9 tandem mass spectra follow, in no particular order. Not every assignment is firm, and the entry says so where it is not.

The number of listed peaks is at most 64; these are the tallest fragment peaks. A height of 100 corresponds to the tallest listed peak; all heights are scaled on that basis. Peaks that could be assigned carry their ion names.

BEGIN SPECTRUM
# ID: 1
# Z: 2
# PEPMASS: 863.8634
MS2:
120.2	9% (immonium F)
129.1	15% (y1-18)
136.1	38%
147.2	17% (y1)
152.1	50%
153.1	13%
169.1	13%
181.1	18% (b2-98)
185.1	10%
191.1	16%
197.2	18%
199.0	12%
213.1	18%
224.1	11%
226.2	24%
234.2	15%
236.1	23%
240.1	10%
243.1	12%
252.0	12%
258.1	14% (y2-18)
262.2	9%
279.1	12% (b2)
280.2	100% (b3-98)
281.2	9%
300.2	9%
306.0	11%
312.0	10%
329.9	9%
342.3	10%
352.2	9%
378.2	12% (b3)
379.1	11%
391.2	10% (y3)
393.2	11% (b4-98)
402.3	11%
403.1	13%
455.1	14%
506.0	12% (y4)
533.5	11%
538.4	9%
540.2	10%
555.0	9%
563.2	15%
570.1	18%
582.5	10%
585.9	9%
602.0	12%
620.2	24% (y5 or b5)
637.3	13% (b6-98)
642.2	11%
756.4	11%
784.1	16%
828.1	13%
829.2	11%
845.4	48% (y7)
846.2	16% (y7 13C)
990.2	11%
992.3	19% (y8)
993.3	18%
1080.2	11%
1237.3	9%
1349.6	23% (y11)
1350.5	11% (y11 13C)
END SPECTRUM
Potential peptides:
1. T(+79.97)PVLEDFPQNDDEK: 0.99
Bonds covered: 7 of 13 | Protein: Condensin complex subunit 2 (Ncaph, Q8C156)

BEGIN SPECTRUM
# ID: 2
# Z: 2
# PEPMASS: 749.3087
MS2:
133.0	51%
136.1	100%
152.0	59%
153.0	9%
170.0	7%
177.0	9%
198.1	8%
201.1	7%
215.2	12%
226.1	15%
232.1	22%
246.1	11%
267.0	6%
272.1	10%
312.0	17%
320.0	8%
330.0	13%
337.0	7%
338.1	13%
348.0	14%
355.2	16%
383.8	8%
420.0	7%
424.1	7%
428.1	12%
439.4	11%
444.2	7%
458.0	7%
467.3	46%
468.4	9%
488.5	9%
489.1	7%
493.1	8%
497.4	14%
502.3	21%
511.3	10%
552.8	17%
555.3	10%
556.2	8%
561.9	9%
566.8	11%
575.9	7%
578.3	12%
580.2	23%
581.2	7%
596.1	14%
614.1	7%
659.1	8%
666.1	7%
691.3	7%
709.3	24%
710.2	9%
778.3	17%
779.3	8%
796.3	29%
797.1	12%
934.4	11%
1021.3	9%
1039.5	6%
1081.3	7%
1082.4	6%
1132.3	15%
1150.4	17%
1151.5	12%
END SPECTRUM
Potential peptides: unassigned

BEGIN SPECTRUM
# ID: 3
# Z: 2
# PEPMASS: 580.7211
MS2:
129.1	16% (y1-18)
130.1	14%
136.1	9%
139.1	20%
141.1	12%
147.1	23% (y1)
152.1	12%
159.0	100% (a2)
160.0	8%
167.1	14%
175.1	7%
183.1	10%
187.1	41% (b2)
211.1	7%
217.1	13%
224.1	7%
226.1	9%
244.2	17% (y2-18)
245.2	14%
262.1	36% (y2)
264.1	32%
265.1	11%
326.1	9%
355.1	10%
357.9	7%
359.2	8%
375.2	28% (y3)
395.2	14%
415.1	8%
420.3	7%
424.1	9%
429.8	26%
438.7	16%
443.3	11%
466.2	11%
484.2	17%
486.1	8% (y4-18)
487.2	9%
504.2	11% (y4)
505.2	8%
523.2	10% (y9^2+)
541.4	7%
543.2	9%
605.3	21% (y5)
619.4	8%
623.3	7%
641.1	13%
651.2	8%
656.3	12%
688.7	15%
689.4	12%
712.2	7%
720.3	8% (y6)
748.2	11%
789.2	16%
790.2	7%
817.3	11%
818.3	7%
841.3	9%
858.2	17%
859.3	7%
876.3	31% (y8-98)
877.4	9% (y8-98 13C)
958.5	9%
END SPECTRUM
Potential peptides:
1. DASS(+79.97)DTELDK: 0.85
2. DAS(+79.97)SDTELDK: 0.15
Bonds covered: 8 of 9 | Protein: Zinc finger protein ZFPM2 (Zfpm2, Q8CCH7)

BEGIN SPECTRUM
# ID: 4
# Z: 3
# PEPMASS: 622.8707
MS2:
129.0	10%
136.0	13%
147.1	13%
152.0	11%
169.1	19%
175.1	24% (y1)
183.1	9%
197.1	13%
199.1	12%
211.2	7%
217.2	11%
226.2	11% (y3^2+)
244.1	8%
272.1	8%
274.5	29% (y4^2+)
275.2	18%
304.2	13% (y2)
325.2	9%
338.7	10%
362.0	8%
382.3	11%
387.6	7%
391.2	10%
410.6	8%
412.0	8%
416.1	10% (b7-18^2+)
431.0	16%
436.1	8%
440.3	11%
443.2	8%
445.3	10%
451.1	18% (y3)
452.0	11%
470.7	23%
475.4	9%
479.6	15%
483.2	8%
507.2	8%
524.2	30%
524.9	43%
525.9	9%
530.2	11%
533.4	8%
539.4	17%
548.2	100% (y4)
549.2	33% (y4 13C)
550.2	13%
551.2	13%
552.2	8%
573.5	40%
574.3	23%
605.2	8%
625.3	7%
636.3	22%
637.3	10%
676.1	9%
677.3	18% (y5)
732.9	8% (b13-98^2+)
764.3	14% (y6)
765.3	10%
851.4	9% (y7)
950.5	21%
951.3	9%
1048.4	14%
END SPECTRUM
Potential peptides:
1. ERS(+79.97)DS(+79.97)GGS(+79.97)SSEPFER: 0.70
2. ERS(+79.97)DS(+79.97)GGSS(+79.97)SEPFER: 0.15
3. ERS(+79.97)DSGGS(+79.97)S(+79.97)SEPFER: 0.10
Protein: Protein PRRC2A (Prrc2a, Q7TSC1)

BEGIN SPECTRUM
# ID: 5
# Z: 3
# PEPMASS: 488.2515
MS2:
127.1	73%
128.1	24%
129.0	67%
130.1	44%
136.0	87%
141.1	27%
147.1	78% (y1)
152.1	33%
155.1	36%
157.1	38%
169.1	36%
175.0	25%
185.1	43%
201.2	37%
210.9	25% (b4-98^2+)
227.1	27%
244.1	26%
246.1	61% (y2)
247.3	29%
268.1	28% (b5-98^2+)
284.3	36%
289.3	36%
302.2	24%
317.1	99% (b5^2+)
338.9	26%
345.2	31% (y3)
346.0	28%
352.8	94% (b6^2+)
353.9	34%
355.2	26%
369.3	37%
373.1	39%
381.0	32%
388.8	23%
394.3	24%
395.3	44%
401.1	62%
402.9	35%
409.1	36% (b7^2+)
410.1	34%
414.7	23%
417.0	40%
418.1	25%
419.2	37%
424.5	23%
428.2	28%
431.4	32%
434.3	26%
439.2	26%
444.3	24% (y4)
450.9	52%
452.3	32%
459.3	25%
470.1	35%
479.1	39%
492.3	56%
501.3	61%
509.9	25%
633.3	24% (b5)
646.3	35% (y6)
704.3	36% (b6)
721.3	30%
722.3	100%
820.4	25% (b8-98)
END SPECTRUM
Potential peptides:
1. HRS(+79.97)GDALTTVVVK: 0.98
Bonds covered: 7 of 12 | Protein: Smad nuclear-interacting protein 1 (Snip1, Q8BIZ6)

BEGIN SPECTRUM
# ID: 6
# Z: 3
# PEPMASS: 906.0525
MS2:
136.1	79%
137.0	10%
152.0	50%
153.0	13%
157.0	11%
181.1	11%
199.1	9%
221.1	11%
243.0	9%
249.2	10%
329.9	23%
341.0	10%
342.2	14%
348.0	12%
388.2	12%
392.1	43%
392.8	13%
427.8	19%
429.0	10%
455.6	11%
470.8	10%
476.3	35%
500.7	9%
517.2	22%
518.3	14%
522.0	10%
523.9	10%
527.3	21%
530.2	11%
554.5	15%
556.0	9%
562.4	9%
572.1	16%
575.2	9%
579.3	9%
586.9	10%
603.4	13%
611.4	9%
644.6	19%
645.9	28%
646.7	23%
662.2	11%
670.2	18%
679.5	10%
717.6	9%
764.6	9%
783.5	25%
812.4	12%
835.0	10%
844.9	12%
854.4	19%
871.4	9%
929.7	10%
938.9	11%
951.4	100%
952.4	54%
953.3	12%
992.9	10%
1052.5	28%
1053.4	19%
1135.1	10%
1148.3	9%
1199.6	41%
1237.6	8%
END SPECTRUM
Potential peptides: no reliable match

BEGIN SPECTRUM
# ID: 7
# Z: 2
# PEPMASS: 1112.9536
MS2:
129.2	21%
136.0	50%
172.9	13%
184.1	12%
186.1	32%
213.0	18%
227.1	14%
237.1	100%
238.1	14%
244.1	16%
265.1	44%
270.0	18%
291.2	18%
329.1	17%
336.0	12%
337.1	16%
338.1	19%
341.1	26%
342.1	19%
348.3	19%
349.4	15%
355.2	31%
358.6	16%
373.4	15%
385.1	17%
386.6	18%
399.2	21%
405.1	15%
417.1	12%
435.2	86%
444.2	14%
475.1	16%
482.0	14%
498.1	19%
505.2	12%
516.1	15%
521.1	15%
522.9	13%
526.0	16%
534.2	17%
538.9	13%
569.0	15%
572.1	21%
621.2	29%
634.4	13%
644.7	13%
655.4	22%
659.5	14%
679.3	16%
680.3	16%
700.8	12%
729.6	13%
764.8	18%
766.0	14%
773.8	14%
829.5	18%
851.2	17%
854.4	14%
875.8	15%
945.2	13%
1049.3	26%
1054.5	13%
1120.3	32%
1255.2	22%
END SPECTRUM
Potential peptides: no peptide assigned

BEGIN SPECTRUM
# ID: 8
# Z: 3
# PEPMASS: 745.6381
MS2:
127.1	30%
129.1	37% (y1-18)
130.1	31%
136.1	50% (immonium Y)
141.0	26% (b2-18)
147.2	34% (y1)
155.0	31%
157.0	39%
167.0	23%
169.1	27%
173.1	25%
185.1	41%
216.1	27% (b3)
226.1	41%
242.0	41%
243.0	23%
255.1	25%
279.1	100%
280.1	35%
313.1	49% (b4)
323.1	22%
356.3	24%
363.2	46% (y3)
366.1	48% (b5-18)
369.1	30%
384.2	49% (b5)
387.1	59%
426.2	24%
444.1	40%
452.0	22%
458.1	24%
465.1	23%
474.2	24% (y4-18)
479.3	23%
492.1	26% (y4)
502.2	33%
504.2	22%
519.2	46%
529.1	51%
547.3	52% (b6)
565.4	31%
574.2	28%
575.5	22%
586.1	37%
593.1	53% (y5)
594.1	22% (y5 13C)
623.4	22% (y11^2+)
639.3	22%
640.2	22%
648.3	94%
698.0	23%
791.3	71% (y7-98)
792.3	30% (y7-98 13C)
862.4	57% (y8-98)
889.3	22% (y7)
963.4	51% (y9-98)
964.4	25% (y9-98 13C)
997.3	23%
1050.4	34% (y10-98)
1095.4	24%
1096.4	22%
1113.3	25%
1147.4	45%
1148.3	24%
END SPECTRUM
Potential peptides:
1. TGGPAYGPSSDPSTAS(+79.97)ETESEK: 0.75
2. TGGPAYGPSSDPSTASET(+79.97)ESEK: 0.20
Protein: RNA-binding protein FXR2 (Fxr2, Q9WVR4)

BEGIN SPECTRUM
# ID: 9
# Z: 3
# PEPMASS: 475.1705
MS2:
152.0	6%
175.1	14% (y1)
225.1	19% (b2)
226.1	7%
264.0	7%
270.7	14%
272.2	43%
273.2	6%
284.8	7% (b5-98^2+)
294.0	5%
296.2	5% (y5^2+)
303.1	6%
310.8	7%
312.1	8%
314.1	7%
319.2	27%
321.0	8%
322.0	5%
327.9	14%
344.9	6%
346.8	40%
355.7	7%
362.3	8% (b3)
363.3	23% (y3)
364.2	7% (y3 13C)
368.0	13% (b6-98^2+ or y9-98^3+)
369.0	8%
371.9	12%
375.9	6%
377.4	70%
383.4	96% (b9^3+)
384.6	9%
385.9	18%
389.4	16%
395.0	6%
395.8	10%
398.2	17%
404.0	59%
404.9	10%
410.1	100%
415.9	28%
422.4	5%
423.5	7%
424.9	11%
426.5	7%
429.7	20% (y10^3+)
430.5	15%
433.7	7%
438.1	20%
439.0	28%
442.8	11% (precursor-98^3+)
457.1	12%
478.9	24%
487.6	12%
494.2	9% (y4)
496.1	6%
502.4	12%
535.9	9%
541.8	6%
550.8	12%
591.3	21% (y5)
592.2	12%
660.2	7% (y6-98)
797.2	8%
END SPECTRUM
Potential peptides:
1. HSHS(+79.97)HS(+79.97)PMSTR: 0.75
2. HS(+79.97)HSHS(+79.97)PMSTR: 0.15
Protein: Transformer-2 protein homolog beta (Tra2b, P62996)

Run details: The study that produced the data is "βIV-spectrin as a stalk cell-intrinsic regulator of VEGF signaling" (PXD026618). The sample originates from Mus musculus. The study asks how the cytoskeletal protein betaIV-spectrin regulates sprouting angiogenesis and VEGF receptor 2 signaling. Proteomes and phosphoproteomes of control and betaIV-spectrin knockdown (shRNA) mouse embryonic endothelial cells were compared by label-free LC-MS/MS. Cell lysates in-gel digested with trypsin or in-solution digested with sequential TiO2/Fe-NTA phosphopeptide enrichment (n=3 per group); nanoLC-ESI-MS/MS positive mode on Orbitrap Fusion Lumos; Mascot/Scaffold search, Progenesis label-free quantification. Tandem mass spectra were obtained on Orbitrap Fusion Lumos. Low-resolution MS/MS; allow 0.5 m/z on fragment masses.